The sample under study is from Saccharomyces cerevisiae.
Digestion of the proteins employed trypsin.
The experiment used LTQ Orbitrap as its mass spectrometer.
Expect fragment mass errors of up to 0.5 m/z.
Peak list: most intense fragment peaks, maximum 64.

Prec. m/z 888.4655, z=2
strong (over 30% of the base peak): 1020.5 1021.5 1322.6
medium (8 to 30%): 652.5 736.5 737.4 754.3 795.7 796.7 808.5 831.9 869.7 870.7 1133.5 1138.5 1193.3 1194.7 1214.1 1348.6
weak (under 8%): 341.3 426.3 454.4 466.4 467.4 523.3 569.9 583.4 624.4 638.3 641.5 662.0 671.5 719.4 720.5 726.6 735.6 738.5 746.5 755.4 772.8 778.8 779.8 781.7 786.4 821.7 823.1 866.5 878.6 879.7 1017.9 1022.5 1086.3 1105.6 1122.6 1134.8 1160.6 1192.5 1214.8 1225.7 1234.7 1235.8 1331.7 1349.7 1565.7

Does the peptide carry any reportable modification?
Yes, it is modified: a heavy SILAC label on K16.

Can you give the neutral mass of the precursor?
The expression (m/z − 1.00728) × 2 evaluates to 1774.916 Da.

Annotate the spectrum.
* 426.3 = a4
* 454.4 = b4
* 523.3 = a5
* 569.9 = y10^2
* 638.3 = b6
* 662.0 = y12^2
* 726.6 = y13^2
* 831.9 = y15^2
* 1138.5 = y10
* 1225.7 = y11
* 1322.6 = y12
* 1565.7 = y14

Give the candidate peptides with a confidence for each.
{"IPNEPSPGYNIEQLAK[+6.0201]": "almost certain"}